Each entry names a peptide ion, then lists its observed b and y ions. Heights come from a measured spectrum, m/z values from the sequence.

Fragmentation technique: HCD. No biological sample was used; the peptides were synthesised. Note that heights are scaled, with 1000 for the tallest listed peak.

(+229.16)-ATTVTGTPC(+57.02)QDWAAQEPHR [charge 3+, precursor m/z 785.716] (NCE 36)
```text
(175.119,410) y1
(301.207,220) b1
(312.178,60) y2
(369.188,10) y6++
(402.255,170) b2
(409.231,860) y3
(503.303,640) b3
(538.273,200) y4
(602.371,740) b4
(666.332,250) y5
(703.419,500) b5
(737.369,640) y6
(747.831,50) y12++
(760.440,710) b6
(808.406,760) y7
(861.488,1000) b7
(977.447,50) y17++
(994.485,610) y8
(1109.512,370) y9
(1118.571,50) b9
(1237.571,200) y10
(1361.657,110) b11
(1397.602,110) y11
(1494.654,160) y12
```

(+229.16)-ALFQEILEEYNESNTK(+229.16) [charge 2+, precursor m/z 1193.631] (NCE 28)
```text
(301.207,420) b1
(376.276,530) y1
(414.291,720) b2
(477.323,320) y2
(561.360,600) b3
(591.366,230) y3
(678.398,600) y4
(689.418,470) b4
(807.441,220) y5
(818.461,890) b5
(921.484,460) y6
(931.545,1000) b6
(1044.629,710) b7
(1084.547,580) y7
(1173.672,670) b8
(1213.590,570) y8
(1302.714,360) b9
(1342.632,360) y9
(1455.716,350) y10
(1465.778,140) b10
(1568.801,130) y11
(1579.821,40) b11
(1697.843,70) y12
(1708.863,60) b12
(1825.902,40) y13
(1972.970,30) y14
```

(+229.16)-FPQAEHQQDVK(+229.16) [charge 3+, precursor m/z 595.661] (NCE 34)
```text
(376.276,760) y1
(377.239,480) b1
(423.748,80) y5++
(470.248,1000) b6++
(475.344,740) y2
(492.277,620) y6++
(534.277,960) b7++
(556.799,40) y7++
(592.317,60) y8++
(598.307,280) b8++
(602.350,180) b3
(655.820,360) b9++
(673.387,200) b4
(704.873,280) y10++
(718.430,560) y4
(802.430,640) b5
(846.488,240) y5
(939.489,160) b6
(983.547,40) y6
```

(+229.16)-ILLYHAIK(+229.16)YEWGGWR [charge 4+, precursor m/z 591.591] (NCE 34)
```text
(175.119,110) y1
(343.254,160) b1
(418.220,20) y3
(435.276,390) b5++
(456.338,430) b2
(470.795,220) b6++
(470.979,130) b8+++
(475.241,110) y4
(525.334,40) b9+++
(527.337,20) b7++
(544.626,150) y11+++
(568.348,80) b10+++
(569.422,800) b3
(598.981,10) y12+++
(649.382,30) b12+++
(655.846,350) y8++
(661.320,250) y5
(668.389,20) b13+++
(674.370,10) y14+++
(705.966,10) b8++
(712.388,610) y9++
(732.486,870) b4
(747.906,1000) y10++
(790.363,80) y6
(816.436,240) y11++
(852.018,20) b10++
(869.545,20) b5
(897.968,60) y12++
(940.582,10) b6
(953.426,160) y7
```

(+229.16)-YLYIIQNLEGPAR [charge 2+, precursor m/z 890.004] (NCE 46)
```text
(175.119,420) y1
(246.156,20) y2
(343.209,90) y3
(393.234,1000) b1
(400.230,620) y4
(506.318,770) b2
(529.273,50) y5
(642.357,70) y6
(669.381,770) b3
(756.400,40) y7
(782.465,370) b4
(884.458,40) y8
(895.549,110) b5
(997.543,50) y9
(1023.608,40) b6
(1110.627,40) y10
(1137.651,20) b7
(1273.690,30) y11
(1386.774,20) y12
```